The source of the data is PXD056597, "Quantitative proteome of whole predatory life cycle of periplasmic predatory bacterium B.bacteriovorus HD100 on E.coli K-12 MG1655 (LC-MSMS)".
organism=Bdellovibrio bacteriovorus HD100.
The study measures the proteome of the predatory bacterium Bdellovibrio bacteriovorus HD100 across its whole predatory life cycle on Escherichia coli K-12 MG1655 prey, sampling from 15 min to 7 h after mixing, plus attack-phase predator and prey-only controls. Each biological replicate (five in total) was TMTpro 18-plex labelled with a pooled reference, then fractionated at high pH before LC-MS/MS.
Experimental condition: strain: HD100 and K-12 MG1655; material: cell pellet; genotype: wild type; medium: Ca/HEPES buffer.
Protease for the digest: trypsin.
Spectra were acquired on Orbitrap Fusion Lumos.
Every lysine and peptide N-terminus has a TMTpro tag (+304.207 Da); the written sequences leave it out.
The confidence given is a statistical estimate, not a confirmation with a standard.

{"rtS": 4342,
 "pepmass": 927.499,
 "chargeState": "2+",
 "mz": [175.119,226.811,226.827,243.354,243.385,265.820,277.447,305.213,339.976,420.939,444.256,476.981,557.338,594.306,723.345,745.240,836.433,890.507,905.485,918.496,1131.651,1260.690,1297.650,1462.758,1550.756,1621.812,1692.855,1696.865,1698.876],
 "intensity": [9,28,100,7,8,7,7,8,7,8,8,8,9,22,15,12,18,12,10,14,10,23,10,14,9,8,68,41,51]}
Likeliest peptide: SSDEIQSFVLTPAR (99%)
PTMs: only the fixed ones | Elemental formula: C75[13C]7H133N19[15N]2O27 | Cleavages seen: 8 of 13 | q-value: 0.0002 | Measured neutral mass: 1852.983 Da
Assigned peaks:
mz,ion
1260.690,y11
594.306,b3
836.433,b5
723.345,b4
1462.758,y13
918.496,prec-H2O 2+
890.507,y8
1297.650,b9
1131.651,y10
175.119,y1
557.338,y5
305.213,whole tag
444.256,y4